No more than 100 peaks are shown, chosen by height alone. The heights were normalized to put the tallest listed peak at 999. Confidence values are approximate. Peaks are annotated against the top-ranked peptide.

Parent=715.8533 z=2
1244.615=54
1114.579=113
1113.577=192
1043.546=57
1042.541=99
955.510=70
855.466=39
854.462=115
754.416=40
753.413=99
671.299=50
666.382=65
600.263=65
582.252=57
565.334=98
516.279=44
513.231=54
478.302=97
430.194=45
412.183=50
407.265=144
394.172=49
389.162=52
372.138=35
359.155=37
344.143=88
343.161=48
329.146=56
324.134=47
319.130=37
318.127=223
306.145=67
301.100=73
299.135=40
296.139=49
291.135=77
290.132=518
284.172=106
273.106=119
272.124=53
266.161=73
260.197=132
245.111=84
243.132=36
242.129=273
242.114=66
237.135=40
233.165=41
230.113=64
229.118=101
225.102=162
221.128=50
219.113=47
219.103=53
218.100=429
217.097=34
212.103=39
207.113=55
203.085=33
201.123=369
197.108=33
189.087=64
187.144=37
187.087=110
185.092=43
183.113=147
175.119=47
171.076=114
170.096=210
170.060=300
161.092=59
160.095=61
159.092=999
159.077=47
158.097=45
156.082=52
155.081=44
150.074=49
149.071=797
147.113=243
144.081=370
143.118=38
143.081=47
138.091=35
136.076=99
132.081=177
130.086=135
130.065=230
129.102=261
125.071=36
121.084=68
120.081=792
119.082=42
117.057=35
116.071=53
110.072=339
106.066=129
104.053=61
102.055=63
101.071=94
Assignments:
m/z 104.053: imm M
m/z 120.081: imm F
m/z 121.084: imm F M+1
m/z 129.102: y1-H2O
m/z 130.086: y1-NH3
m/z 147.113: y1
m/z 159.092: imm W
m/z 160.095: imm W M+1
m/z 260.197: y2
m/z 290.132: a2
m/z 291.135: a2 M+1
m/z 306.145: int SAF
m/z 318.127: b2
m/z 319.130: b2 M+1
m/z 389.162: b3
m/z 407.265: y3
m/z 478.302: y4
m/z 565.334: y5
m/z 666.382: y6
m/z 753.413: y7
m/z 754.416: y7 M+1
m/z 854.462: y8
m/z 855.466: y8 M+1
m/z 955.510: y9
m/z 1042.541: y10
m/z 1043.546: y10 M+1
m/z 1113.577: y11
m/z 1114.579: y11 M+1
m/z 1244.615: y12
First choice: WMASTTSTSAFLK [99%]
PTMs: none | Theoretical neutral mass: 1429.6912 Da | Error: +0.6 ppm | Share of listed intensity explained: 41% | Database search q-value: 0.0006 | Protein match: Alpha-1B-glycoprotein (A1bg, Q9EPH1) | Protein positions: 462-474 | Taxon: Rattus norvegicus | Neutral mass: 1429.692 Da | Specificity: one end was not made by the enzyme | Order not shown by the fragments: none

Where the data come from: The biological source of the sample is Rattus norvegicus. Digestion: trypsin.